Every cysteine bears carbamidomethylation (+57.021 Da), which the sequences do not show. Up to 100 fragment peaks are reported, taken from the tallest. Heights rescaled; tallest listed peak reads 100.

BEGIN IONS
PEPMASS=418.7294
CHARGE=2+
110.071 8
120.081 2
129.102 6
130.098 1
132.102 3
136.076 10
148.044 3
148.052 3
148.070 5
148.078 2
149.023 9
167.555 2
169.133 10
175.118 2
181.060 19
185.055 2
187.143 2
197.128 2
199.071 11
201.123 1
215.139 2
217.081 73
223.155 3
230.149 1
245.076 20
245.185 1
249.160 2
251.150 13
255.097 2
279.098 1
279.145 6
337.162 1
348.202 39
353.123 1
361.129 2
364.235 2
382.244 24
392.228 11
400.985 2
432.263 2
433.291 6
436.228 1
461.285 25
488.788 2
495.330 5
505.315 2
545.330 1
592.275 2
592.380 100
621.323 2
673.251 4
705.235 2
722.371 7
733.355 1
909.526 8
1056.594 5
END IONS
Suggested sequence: DEPIHIL 98%
PTMs: none | Formula: C38H61N9O12 | Monoisotopic mass: 835.4440 Da | Precursor error: +0.3 ppm | Backbone bonds with an ion: 5 of 6 | Neutral mass: 835.444 Da | Peptide ends: one end was not made by the enzyme | Residues whose order the peaks leave open: D1-E2
Peak assignments:
132.10: y(1)
245.19: y(2)
382.24: y(3)
495.33: y(4)
592.38: y(5)
245.08: b(2)
592.28: b(5)
364.24: y(3)-18
217.08: a(2)
223.16: internal IH-28
251.15: internal IH
348.20: internal PIH
461.29: internal PIHI
110.07: imm. H

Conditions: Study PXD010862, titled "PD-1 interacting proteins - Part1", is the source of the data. The origin of the sample is Mus musculus. Recorded for this sample: material: CD4+ effector T cells; extract: Strep-Tactin affinity purification of PD-1 complexes. Proteins were cut into peptides with trypsin. Acquisition instrument: Orbitrap Fusion Lumos. The peak lists were processed by MaxQuant, which moves fragments of known charge to their 1+ m/z.